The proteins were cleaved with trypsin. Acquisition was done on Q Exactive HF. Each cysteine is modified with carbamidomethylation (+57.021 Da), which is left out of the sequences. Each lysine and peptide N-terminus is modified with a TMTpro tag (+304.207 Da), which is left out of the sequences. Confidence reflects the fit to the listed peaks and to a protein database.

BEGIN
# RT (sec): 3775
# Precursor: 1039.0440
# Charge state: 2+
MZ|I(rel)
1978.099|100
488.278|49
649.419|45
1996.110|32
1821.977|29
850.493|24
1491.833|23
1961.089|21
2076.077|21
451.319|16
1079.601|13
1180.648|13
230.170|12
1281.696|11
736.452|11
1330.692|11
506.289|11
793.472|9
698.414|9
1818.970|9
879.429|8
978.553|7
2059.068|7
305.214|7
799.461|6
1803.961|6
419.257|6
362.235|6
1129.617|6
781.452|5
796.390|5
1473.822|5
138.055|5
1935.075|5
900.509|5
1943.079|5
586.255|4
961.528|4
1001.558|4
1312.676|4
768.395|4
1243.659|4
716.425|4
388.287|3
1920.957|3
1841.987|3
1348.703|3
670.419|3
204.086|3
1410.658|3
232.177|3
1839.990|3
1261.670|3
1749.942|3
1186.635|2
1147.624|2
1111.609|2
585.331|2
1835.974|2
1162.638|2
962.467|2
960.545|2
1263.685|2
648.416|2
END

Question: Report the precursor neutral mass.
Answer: 2076.073 Da [(m/z − 1.00728) × 2].

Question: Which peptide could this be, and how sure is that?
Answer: GGS[Phospho]PLTTTQGGSPTK (prob. 99%)

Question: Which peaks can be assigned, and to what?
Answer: cleaved tag = 305.21 | b1 = 362.24 | b2 = 419.26 | y1 = 451.32 | b3-H3PO4 = 488.28 | b4-H3PO4 = 585.33 | b3 = 586.26 | y3 = 649.42 | b5-H3PO4 = 698.41 | y4 = 736.45 | a5 = 768.40 | y5 = 793.47 | b5 = 796.39 | b6-H3PO4 = 799.46 | y6 = 850.49 | b6-H2O = 879.43 | b7-H3PO4 = 900.51 | y7-H2O = 960.55 | y7-NH3 = 961.53 | y7 = 978.55 | b8-H3PO4 = 1001.56 | y8 = 1079.60 | b9-H3PO4 = 1129.62 | y9-H2O = 1162.64 | y9 = 1180.65 | b10-H3PO4 = 1186.64 | b11-H3PO4 = 1243.66 | y10-H2O = 1263.69 | y10 = 1281.70 | b12-H3PO4 = 1330.69 | b12-H2O = 1410.66 | y12-H2O = 1473.82 | y12 = 1491.83